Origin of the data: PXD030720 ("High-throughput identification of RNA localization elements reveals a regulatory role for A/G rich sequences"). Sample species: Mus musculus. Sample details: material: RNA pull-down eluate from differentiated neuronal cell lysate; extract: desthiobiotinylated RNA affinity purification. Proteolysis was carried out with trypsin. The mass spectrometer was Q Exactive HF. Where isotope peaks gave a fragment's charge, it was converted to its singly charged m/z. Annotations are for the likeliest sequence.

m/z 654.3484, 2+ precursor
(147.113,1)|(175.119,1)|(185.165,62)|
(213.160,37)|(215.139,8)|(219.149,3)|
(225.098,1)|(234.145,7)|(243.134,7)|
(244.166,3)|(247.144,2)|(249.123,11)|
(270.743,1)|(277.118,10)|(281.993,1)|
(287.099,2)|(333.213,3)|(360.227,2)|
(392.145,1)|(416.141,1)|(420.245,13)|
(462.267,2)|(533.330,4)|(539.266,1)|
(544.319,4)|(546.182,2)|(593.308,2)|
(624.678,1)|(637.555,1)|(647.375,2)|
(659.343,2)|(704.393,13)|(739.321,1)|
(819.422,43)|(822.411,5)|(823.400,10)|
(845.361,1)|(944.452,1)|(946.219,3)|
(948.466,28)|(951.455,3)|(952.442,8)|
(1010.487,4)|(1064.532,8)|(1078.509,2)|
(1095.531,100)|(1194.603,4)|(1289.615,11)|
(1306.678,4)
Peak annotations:
m/z 147.113: y1
m/z 185.165: a2
m/z 213.160: b2
m/z 219.149: int(VF-CO)
m/z 234.145: y2
m/z 247.144: int(VF)
m/z 249.123: int(FE-CO)
m/z 277.118: int(FE)
m/z 287.099: int(DGN)
m/z 333.213: y3
m/z 360.227: b3
m/z 392.145: int(FED)
m/z 416.141: int(EDGN)
m/z 420.245: y4
m/z 533.330: y5
m/z 539.266: y10-H2O 2+
m/z 647.375: y6
m/z 704.393: y7
m/z 819.422: y8
m/z 948.466: y9
m/z 1078.509: y10-NH3
m/z 1095.531: y10
m/z 1194.603: y11
Proposed peptides:
  IVFEDGNISVSK (confidence 99%)
Modifications: none
Calculated mass: 1306.6769 Da
Precursor mass error: +4.1 ppm
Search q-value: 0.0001
From protein: Dihydropyrimidinase-related protein 1 (Crmp1, P97427)
Taxon: Mus musculus